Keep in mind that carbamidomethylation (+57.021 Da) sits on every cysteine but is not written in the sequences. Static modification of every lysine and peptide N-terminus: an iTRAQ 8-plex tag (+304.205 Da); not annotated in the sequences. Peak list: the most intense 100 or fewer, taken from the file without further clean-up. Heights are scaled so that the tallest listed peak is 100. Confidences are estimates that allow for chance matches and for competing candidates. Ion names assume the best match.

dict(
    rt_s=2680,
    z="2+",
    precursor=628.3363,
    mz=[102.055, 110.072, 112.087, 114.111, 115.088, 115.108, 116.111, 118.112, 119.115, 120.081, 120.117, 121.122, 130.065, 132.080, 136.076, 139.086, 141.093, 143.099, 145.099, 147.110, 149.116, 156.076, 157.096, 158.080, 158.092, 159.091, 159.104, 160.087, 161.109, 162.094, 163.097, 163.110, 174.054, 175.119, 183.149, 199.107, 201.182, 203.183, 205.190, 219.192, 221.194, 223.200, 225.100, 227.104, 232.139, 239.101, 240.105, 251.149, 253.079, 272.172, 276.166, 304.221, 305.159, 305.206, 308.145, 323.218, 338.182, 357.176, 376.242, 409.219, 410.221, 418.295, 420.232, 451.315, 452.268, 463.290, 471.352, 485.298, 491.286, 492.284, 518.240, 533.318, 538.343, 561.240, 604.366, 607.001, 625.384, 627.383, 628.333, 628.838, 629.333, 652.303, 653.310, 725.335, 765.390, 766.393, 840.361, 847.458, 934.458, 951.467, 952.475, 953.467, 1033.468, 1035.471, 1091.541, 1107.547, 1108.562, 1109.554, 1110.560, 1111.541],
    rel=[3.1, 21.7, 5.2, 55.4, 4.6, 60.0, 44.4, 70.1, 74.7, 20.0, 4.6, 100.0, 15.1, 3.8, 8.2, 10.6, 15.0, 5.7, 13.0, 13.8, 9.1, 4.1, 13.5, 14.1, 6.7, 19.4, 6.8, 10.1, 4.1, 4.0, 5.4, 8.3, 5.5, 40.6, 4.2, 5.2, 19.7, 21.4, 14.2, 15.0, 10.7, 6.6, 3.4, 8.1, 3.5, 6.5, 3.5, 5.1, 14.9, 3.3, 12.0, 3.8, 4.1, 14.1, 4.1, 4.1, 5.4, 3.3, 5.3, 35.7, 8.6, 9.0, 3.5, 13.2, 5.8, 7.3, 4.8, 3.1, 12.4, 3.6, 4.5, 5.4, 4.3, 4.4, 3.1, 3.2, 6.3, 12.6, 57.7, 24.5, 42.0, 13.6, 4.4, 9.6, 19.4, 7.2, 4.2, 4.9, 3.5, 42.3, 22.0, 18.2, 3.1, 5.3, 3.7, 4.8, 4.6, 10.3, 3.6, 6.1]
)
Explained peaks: [(112.087, "immonium R-NH3"), (114.111, "reporter"), (115.108, "reporter"), (116.111, "reporter"), (118.112, "reporter"), (119.115, "reporter"), (120.117, "reporter"), (121.122, "reporter"), (158.092, "y1-NH3"), (159.091, "immonium W"), (175.119, "y1"), (305.159, "y2-NH3"), (357.176, "internal LGAN[+0.9840]"), (409.219, "y3"), (410.221, "y3 13C"), (463.290, "a1"), (491.286, "b1"), (492.284, "b1 13C"), (604.366, "b2"), (652.303, "y6"), (653.310, "y6 13C"), (765.390, "y7"), (766.393, "y7 13C"), (847.458, "b5")]
Best candidate: WLGAN[+0.9840]SFR
Probability correct: 99%
Modified residues: deamidation on N5; Mass error: -6.6 ppm; Bonds covered: 4 of 7; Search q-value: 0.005; Neutral mass: 1254.658 Da; Residues whose order the peaks leave open: G3-N5, S6-F7

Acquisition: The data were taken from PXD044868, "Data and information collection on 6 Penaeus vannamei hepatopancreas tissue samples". The sample under study is from Penaeus vannamei. Sample details: material: hepatopancreas; treatment: white spot syndrome virus infection; time: 12 h post infection. The enzyme used for digestion was trypsin. The experiment used Q Exactive HF as its mass spectrometer.